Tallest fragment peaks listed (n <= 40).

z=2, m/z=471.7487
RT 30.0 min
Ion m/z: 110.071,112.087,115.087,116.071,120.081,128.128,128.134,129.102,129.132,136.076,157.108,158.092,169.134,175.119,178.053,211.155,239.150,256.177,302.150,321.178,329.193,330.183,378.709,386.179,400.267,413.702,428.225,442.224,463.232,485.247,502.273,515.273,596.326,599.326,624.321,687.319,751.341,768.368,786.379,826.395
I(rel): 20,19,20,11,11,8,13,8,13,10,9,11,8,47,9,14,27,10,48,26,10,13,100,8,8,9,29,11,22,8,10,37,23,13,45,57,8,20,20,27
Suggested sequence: VRGDGRPW [0.95]
Formula: C41H63N15O11
Mass error: -0.3 ppm
Share of listed intensity explained: 45%
Backbone bonds with an ion: 4 of 7
Source protein: Complex I intermediate-associated protein 30, mitochondrial (Ndufaf1, Q9CWX2)
Location: 213-220
Organism: Mus musculus
Observed mass: 941.483 Da
Order not shown by the fragments: V1-R2, G3-D4, P7-W8
Assignments: 687.32 -> y6, 302.15 -> y2, 624.32 -> b6-NH3, 515.27 -> y4, 428.23 -> b4, 826.40 -> y7-NH3, 239.15 -> b2-NH3, 321.18 -> b6²⁺, 463.23 -> parent-NH3²⁺, 112.09 -> imm R-NH3, 256.18 -> b2, 413.70 -> y7-NH3²⁺, 485.25 -> b5, 386.18 -> int. RGDG

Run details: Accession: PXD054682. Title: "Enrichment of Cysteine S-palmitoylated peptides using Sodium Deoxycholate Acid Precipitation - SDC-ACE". The study covers Acyrthosiphon pisum and Mus musculus. Sample conditions: material: tissue membrane protein fraction (pooled TMT mix of six tissues); tmt channels: kidney, heart, brain, liver, brown adipose tissue, white adipose tissue (2 replicates each), tissue mixture; extract: SDC-ACE enriched de-palmitoylated peptides; method: TMTpro labelling, high pH RP fractionation, Orbitrap Exploris 480, HCD; fraction: high pH fraction 03. Proteins were cut into peptides with trypsin. Fragmentation by HCD.